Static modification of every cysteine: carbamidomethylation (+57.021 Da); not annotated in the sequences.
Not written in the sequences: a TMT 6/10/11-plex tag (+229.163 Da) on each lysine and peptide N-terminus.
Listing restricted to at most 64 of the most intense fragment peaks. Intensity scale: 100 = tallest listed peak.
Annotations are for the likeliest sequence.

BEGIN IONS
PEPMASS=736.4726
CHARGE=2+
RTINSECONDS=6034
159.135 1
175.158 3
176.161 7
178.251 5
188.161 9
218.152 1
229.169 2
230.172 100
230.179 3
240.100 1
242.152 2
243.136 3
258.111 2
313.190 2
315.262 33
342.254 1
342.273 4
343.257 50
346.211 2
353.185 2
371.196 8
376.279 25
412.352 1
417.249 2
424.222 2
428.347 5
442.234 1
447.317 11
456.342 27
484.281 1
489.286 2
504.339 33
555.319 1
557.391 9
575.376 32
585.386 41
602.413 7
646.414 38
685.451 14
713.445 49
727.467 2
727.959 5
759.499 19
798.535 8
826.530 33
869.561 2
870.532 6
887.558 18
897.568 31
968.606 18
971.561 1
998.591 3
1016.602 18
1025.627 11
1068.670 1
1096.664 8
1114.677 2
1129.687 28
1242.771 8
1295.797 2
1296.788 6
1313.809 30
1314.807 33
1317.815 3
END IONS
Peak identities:
  230.172 tag ion
  240.100 internal EQ-H2O
  242.152 internal QL
  243.136 internal LE
  258.111 internal EQ
  313.190 internal QLA
  315.262 a1
  343.257 b1
  353.185 internal LEQ-H2O
  371.196 internal LEQ
  376.279 y1
  428.347 a2
  442.234 internal EQLA
  447.317 y2
  456.342 b2
  484.281 internal LEQL
  504.339 y3
  557.391 a3
  575.376 y4
  585.386 b3
  646.414 y5
  685.451 a4
  713.445 b4
  727.467 parent-H2O^2+
  727.959 parent-NH3^2+
  759.499 y6
  798.535 a5
  826.530 b5
  870.532 y7-NH3
  887.558 y7
  897.568 b6
  968.606 b7
  998.591 y8-H2O
  1016.602 y8
  1025.627 b8
  1068.670 a9
  1096.664 b9
  1129.687 y9
Ranked matches:
  ILEQLAAGAK (0.99)
Monoisotopic mass: 1470.9176 Da
Error: +8.9 ppm
Intensity explained: 83%
Cleavages seen: 9 of 9
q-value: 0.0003
From protein: Methyl-accepting chemotaxis sensory transducer (Dhaf_0686, B8FVW4)
Residues: 153-162

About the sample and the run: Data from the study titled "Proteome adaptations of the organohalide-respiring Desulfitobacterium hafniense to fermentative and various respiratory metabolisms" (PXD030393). The origin of the sample is Desulfitobacterium hafniense DCB-2. Sample details: strain: DCB-2; material: cells; extract: OFF-Gel peptide fraction; fraction: 05. The sample was digested using trypsin. Setup: Orbitrap Fusion Lumos, HCD.